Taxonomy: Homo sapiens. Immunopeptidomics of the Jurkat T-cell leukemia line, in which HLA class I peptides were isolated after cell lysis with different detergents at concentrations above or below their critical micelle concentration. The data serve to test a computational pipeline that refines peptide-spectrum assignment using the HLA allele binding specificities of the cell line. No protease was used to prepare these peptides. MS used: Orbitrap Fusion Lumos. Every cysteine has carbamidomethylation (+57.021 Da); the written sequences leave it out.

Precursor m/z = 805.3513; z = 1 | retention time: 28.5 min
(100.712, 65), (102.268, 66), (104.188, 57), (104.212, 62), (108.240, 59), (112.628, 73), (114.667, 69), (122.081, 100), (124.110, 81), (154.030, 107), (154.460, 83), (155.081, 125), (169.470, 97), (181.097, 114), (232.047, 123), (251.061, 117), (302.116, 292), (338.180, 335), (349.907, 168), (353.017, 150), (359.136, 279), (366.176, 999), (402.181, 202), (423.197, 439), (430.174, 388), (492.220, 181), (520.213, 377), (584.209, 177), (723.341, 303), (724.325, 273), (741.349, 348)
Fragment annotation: 155.081: b2 | 302.116: b3 | 359.136: b4 | 430.174: b5 | 366.176: b5-64 | 423.197: b6-64 | 584.209: b7-17 | 402.181: a5 | 741.349: precursor-64
Proposed sequence: GPM(+15.99)GAGNSV (95%)
Modified residues: oxidation on M3
Elemental formula: C31H52N10O13S
Calculated monoisotopic mass: 804.3436 Da
Intensity explained: 51%
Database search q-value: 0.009
Protein match: Nuclear receptor coactivator 6 (NCOA6, Q14686)
Taxon: Homo sapiens
Precursor neutral mass: 804.344 Da